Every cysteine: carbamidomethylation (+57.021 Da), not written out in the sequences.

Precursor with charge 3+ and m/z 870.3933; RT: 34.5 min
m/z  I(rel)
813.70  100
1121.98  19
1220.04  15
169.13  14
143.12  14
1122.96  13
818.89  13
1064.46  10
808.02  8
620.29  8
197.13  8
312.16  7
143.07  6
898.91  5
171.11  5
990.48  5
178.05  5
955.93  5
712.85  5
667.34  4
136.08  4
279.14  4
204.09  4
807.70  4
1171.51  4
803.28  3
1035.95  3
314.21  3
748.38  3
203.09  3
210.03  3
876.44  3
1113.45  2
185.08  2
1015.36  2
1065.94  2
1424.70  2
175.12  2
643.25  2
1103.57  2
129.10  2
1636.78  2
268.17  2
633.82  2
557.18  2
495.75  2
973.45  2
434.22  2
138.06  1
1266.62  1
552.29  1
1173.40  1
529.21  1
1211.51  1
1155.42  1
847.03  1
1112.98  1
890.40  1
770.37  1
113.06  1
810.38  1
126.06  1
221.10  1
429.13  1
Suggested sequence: AVPVDGCNCPDGTYLNQKGECVR (0.99)
Calculated monoisotopic mass: 2608.1468 Da | Error: +4.3 ppm | Matched intensity: 77% | Bonds covered: 18 of 22 | Protein match: Mucin-6 (MUC6, Q6W4X9) | Measured neutral mass: 2608.158 Da | Residues whose order the peaks leave open: A1-V2, G12-T13, G19-E20, C21-V22
Fragment matches: immonium Y = 136.08; a2 = 143.12; VP-CO internal = 169.13; b2 = 171.11; y1 = 175.12; VP internal = 197.13; b3 = 268.17; PVD internal = 312.16; y3 = 434.22; y8++ = 495.75; PVDGC internal = 529.21; y9++ = 552.29; y5 = 620.29; y10++ = 633.82; PVDGCN internal = 643.25; y12++ = 712.85; y6 = 748.38; y13++ = 770.37; y14-NH3++ = 810.38; y21+++ = 813.70; y14++ = 818.89; y7 = 876.44; y15-NH3++ = 890.40; y15++ = 898.91; y16++ = 955.93; y8-NH3 = 973.45; y8 = 990.48; y17++ = 1035.95; y18++ = 1064.46; y9 = 1103.57; y19-NH3++ = 1113.45; y19++ = 1121.98; y20++ = 1171.51; y21-NH3++ = 1211.51; y21++ = 1220.04; y10 = 1266.62; y12 = 1424.70; y14 = 1636.78

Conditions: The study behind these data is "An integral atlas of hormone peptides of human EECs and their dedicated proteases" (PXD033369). Taxon: Homo sapiens. Human ileum-derived organoids with doxycycline-inducible NEUROG3 were differentiated into enteroendocrine cells to study prohormone processing. CRISPR-Cas9 knockouts of hormone-processing proteases (PCSK1, PCSK2, PCSK1/PCSK2, CPE, CPB1 and others) were compared with parental and wild-type sibling clones by peptidomics of intracellular lysates and stimulated secretomes, in technical triplicates. Recorded for this sample: genotype: wild type. Keep in mind that nobody digested this sample with a protease before measuring it. For these measurements the instrument was Orbitrap Exploris 480.